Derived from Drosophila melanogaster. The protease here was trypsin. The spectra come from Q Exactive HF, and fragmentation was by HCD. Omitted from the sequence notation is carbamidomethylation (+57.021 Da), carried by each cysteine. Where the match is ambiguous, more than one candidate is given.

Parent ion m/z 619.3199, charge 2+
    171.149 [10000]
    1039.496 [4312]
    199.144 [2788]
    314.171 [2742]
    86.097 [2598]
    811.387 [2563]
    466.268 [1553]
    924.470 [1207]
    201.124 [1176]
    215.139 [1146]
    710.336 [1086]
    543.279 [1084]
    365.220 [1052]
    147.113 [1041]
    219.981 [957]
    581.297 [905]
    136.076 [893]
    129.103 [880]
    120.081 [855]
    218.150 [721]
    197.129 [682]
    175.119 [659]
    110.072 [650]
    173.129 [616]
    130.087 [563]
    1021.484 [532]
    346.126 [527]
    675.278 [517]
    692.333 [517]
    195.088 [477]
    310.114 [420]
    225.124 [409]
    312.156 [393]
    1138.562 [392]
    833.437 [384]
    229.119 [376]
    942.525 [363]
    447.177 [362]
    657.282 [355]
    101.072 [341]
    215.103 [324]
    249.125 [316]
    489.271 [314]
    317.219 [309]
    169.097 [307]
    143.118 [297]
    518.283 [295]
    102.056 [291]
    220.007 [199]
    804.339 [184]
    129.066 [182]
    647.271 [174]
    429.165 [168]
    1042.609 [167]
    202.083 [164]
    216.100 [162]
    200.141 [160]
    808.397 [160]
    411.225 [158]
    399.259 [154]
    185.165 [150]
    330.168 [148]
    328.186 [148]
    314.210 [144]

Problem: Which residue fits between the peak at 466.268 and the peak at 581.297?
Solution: The residue mass of aspartate (D) is 115.027, which matches the gap of 115.029.

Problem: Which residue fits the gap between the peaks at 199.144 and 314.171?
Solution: The observed gap, 115.027, agrees with the residue mass of aspartate (D), 115.027.

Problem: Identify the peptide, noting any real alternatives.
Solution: {"VVDLTEDTFAK": 0.99}

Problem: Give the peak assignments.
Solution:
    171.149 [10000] a2
    1039.496 [4312] y9
    199.144 [2788] b2
    314.171 [2742] b3
    86.097 [2598] imm(L/I)
    811.387 [2563] y7
    466.268 [1553] y4
    924.470 [1207] y8
    201.124 [1176] y2-NH3
    215.139 [1146] LT internal
    710.336 [1086] y6
    543.279 [1084] ?
    365.220 [1052] y3
    147.113 [1041] y1
    219.981 [957] ?
    581.297 [905] y5
    136.076 [893] ?
    129.103 [880] y1-H2O
    120.081 [855] imm(F)
    218.150 [721] y2
    197.129 [682] LT-H2O internal
    175.119 [659] ?
    110.072 [650] ?
    173.129 [616] ?
    130.087 [563] y1-NH3
    1021.484 [532] y9-H2O
    346.126 [527] TED internal
    675.278 [517] ?
    692.333 [517] y6-H2O
    195.088 [477] ?
    310.114 [420] ?
    225.124 [409] ?
    312.156 [393] DLT-H2O internal
    1138.562 [392] y10
    833.437 [384] ?
    229.119 [376] DL internal
    942.525 [363] ?
    447.177 [362] ?
    657.282 [355] ?
    101.072 [341] ?
    215.103 [324] VD internal
    249.125 [316] TF internal
    489.271 [314] ?
    317.219 [309] ?
    169.097 [307] ?
    143.118 [297] ?
    518.283 [295] ?
    102.056 [291] imm(E)
    220.007 [199] ?
    804.339 [184] ?
    129.066 [182] ?
    647.271 [174] ?
    429.165 [168] ?
    1042.609 [167] ?
    202.083 [164] ?
    216.100 [162] ?
    200.141 [160] y2-H2O
    808.397 [160] ?
    411.225 [158] ?
    399.259 [154] ?
    185.165 [150] ?
    330.168 [148] DLT internal
    328.186 [148] VDL internal
    314.210 [144] ?

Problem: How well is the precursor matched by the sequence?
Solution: The calculated value is m/z 619.3192, and the resulting error is +1.2 ppm.